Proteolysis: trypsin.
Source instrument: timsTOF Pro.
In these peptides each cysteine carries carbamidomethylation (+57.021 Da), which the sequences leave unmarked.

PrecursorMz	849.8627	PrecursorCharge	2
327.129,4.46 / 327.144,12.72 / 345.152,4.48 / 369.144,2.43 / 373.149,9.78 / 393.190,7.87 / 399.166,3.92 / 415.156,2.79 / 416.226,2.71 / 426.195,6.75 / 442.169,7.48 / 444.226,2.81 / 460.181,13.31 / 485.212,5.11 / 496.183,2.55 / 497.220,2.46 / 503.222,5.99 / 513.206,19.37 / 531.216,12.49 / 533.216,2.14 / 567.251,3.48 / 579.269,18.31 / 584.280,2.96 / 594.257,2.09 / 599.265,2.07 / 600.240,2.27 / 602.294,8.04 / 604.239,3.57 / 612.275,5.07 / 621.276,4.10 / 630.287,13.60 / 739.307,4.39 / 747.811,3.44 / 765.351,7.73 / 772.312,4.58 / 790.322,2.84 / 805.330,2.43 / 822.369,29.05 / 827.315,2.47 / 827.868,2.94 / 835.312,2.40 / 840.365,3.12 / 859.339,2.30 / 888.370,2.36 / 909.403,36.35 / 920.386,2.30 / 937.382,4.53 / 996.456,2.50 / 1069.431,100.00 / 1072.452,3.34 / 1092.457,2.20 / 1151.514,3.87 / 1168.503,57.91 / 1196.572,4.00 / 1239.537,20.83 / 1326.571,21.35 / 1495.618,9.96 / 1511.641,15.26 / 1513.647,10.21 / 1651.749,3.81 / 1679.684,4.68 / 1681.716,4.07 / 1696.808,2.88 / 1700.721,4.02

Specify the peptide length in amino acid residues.
A total of 14 residues.

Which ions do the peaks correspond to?
345.152 = a3, 373.149 = b3, 393.190 = y3, 442.169 = b4-H2O, 444.226 = WSAV internal, 460.181 = b4, 503.222 = a5, 513.206 = b5-H2O, 531.216 = b5, 579.269 = y4, 602.294 = a6, 612.275 = b6-H2O, 630.287 = b6, 765.351 = y5, 772.312 = b7-H2O, 790.322 = b7, 822.369 = y6, 859.339 = b8-H2O, 909.403 = y7, 1069.431 = y8, 1168.503 = y9, 1239.537 = y10, 1326.571 = y11, 1495.618 = y12-NH3

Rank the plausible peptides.
#1 GEWSAVCSGWWSMR, probability 99%

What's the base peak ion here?
The peak at m/z 1069.431 belongs to y8, i.e. the last 8 residues (CSGWWSMR), charge 1+.

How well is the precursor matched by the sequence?
Error +1.7 ppm vs. calculated m/z 849.8612.